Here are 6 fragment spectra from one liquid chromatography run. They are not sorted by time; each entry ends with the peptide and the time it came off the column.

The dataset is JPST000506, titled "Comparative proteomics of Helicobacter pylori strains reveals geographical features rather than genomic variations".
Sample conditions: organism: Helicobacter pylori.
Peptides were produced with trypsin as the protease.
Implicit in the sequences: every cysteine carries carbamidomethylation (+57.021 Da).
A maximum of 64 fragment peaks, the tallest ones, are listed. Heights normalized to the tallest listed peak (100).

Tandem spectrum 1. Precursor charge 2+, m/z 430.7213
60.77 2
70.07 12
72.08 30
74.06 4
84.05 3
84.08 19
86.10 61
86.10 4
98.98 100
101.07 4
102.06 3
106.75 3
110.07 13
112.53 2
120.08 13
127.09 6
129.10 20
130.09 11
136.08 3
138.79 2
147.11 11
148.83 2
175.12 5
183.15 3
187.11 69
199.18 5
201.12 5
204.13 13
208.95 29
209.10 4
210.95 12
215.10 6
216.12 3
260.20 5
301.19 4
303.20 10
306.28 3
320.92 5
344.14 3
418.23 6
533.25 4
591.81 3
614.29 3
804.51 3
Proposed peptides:
1. DVIDDVGK - 99%
Ions assigned:
  72.08 immonium V
  84.08 immonium K-NH3
  86.10 immonium L/I
  129.10 y1-H2O
  130.09 y1-NH3
  147.11 y1
  187.11 a2
  204.13 y2
  215.10 b2
  303.20 y3
  344.14 internal-IDD
  418.23 y4
  533.25 y5
Retention time: 30.2 min

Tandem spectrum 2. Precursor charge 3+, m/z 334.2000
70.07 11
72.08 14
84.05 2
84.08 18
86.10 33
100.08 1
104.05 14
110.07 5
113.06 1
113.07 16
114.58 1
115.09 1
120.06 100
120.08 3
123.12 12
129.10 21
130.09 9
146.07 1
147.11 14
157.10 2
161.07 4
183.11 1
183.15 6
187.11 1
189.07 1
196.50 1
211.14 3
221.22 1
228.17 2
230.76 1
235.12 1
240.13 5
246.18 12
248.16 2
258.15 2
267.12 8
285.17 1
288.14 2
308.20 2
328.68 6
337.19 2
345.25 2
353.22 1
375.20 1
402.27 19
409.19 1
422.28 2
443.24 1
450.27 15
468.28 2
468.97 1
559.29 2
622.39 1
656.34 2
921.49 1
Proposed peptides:
1. EKPLMGVVK - 99%
Ions assigned:
  70.07 immonium P
  72.08 immonium V
  84.05 immonium E-H2O
  84.08 immonium K-NH3
  86.10 immonium L/I
  104.05 immonium M
  129.10 y1-H2O
  130.09 y1-NH3
  147.11 y1
  157.10 internal-GV
  161.07 internal-MG-CO
  183.15 internal-PL-CO
  189.07 internal-MG
  211.14 internal-PL
  228.17 y2-H2O
  240.13 b2-H2O
  246.18 y2
  258.15 b2
  288.14 internal-MGV
  328.68 b6^2+
  337.19 b3-H2O
  345.25 y3
  402.27 y4
  450.27 b4-H2O
  468.28 b4
  656.34 b6
Retention time: 19.4 min

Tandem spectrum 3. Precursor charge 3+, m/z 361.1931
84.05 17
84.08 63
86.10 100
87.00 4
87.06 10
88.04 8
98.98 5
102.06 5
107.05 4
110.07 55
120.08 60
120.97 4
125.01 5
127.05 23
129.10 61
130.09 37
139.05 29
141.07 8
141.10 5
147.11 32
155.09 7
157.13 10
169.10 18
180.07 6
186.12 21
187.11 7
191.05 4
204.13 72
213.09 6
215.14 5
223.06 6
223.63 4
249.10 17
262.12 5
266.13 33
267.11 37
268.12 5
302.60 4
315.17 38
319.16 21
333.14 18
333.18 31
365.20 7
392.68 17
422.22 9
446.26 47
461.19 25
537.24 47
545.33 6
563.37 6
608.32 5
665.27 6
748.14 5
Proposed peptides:
1. HQVGDVLEGK - 98%
Ions assigned:
  84.05 immonium E-H2O
  84.08 immonium K-NH3
  86.10 immonium L/I
  88.04 immonium D
  102.06 immonium E
  110.07 immonium H
  129.10 y1-H2O
  130.09 y1-NH3
  147.11 y1
  186.12 y2-H2O
  187.11 y2-NH3
  204.13 y2
  223.63 y4^2+
  249.10 b2-NH3
  266.13 b2
  315.17 y3-H2O
  333.18 y3
  365.20 b3
  422.22 b4
  446.26 y4
  537.24 b5
  545.33 y5
Retention time: 8.7 min

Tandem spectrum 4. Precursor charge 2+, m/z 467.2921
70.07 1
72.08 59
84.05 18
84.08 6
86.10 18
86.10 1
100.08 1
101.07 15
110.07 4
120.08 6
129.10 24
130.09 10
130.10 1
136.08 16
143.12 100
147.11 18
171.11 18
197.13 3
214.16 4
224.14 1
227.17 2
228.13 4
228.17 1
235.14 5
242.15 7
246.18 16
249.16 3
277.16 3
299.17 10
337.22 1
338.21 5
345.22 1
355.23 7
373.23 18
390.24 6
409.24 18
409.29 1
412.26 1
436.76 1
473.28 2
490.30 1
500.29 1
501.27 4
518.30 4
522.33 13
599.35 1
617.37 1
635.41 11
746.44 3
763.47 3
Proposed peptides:
1. AVQLLYVK - 99%
Ions assigned:
  72.08 immonium V
  84.05 immonium Q-NH3
  84.08 immonium K-NH3
  86.10 immonium L/I
  101.07 immonium Q
  129.10 y1-H2O
  130.09 y1-NH3
  136.08 immonium Y
  143.12 a2
  147.11 y1
  171.11 b2
  214.16 internal-QL-CO
  227.17 internal-LL
  228.13 internal-VQ
  228.17 y2-H2O
  242.15 internal-QL
  246.18 y2
  249.16 internal-LY-CO
  277.16 internal-LY
  299.17 b3
  355.23 internal-QLL
  390.24 internal-LLY
  409.24 y3
  412.26 b4
  518.30 internal-QLLY
  522.33 y4
  635.41 y5
  746.44 y6-NH3
  763.47 y6
Retention time: 111.3 min

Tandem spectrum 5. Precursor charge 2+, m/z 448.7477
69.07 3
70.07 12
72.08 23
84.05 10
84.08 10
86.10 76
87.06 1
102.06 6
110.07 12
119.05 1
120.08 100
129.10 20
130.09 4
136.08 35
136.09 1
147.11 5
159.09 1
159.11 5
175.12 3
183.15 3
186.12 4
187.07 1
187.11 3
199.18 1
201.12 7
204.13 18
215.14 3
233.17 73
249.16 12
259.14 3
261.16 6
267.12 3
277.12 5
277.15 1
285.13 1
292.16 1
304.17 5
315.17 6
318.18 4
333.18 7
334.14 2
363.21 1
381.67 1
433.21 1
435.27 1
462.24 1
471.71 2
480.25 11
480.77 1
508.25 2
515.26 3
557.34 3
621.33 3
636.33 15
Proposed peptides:
1. FIGVFEGK - 99%
Ions assigned:
  72.08 immonium V
  84.05 immonium E-H2O
  84.08 immonium K-NH3
  86.10 immonium L/I
  102.06 immonium E
  120.08 immonium F
  129.10 y1-H2O
  130.09 y1-NH3
  147.11 y1
  186.12 y2-H2O
  187.07 internal-EG
  187.11 y2-NH3
  204.13 y2
  233.17 a2
  261.16 b2
  277.12 internal-FE
  304.17 internal-GVF
  315.17 y3-H2O
  318.18 b3
  333.18 y3
  334.14 internal-FEG
  433.21 internal-GVFE
  462.24 y4-H2O
  480.25 y4
  636.33 y6
Retention time: 118.5 min

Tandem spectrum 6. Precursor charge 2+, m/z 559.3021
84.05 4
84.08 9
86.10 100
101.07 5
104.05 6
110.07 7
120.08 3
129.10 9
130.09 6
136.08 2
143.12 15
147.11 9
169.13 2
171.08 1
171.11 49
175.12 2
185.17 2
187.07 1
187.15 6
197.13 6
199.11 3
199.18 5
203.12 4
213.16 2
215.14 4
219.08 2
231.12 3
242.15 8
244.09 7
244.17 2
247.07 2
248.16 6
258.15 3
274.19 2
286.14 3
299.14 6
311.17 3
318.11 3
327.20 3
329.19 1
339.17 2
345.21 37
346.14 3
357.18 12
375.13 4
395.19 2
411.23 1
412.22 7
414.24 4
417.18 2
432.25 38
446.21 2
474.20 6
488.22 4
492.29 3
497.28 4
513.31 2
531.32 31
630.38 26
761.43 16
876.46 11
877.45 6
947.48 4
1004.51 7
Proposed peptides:
1. LGADMVVSPTK - 99%
Ions assigned:
  84.08 immonium K-NH3
  86.10 immonium L/I
  104.05 immonium M
  129.10 y1-H2O
  130.09 y1-NH3
  143.12 a2
  147.11 y1
  171.11 b2
  187.07 internal-AD
  199.11 internal-PT
  203.12 internal-MV-CO
  219.08 internal-DM-CO
  231.12 internal-MV
  242.15 b3
  244.09 internal-GAD
  247.07 internal-DM
  248.16 y2
  286.14 internal-SPT
  318.11 internal-ADM
  327.20 y3-H2O
  329.19 a4
  339.17 b4-H2O
  345.21 y3
  346.14 internal-DMV
  357.18 b4
  375.13 internal-GADM
  414.24 y4-H2O
  417.18 internal-ADMV
  432.25 y4
  488.22 b5
  513.31 y5-H2O
  531.32 y5
  630.38 y6
  761.43 y7
  876.46 y8
  947.48 y9
  1004.51 y10
Retention time: 58.7 min